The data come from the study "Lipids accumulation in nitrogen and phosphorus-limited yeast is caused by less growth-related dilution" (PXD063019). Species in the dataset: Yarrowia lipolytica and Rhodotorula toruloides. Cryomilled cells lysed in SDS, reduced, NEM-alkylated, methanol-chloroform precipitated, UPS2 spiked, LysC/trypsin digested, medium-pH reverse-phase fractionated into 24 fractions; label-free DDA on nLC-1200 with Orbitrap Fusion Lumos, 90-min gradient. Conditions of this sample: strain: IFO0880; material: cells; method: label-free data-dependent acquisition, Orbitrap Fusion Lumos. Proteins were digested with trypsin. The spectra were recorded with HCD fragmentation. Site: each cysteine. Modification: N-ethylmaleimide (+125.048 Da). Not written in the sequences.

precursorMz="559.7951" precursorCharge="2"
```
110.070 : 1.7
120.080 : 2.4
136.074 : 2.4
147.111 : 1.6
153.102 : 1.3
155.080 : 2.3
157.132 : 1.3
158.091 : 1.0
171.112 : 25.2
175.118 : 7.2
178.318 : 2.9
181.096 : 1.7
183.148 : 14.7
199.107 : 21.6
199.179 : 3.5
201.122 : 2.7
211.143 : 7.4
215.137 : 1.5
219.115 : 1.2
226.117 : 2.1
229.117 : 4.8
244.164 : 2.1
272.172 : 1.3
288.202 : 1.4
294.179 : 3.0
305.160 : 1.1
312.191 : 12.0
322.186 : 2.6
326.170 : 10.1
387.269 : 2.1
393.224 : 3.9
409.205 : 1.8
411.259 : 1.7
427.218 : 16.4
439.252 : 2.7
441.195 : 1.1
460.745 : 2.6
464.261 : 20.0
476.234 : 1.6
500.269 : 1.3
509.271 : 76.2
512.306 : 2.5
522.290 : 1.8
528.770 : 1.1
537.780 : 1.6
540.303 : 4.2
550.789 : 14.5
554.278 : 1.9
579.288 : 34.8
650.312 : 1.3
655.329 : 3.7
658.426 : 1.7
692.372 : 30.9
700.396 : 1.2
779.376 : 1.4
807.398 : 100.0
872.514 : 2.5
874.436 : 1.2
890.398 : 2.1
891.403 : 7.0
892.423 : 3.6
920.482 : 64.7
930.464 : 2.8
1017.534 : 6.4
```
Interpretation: TPIDIDAAFR [99%]
PTMs: none | Monoisotopic mass: 1117.5768 Da | Precursor error: -1.0 ppm | Matched intensity: 89% | Cleavages seen: 9 of 9 | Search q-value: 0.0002 | Observed mass: 1117.576 Da | Residues the ladder does not order: none
Marked peaks: 807.40 (y7), 509.27 (y9^2+), 920.48 (y8), 579.29 (y5), 692.37 (y6), 171.11 (a2), 199.11 (b2), 464.26 (y4), 427.22 (b4), 183.15 (PI-28 internal), 550.79 (precursor-18^2+), 312.19 (b3), 326.17 (PID internal), 211.14 (PI internal), 175.12 (y1), 1017.53 (y9), 229.12 (ID internal), 540.30 (b5), 393.22 (y3), 655.33 (b6), 294.18 (b3-18), 201.12 (ID-28 internal), 439.25 (PIDI internal), 460.75 (y8^2+), 322.19 (y2), 512.31 (a5), 120.08 (immonium F), 554.28 (PIDID internal), 522.29 (b5-18), 409.21 (b4-18), 181.10 (b2-18), 500.27 (y9-18^2+), 305.16 (y2-17), 158.09 (y1-17)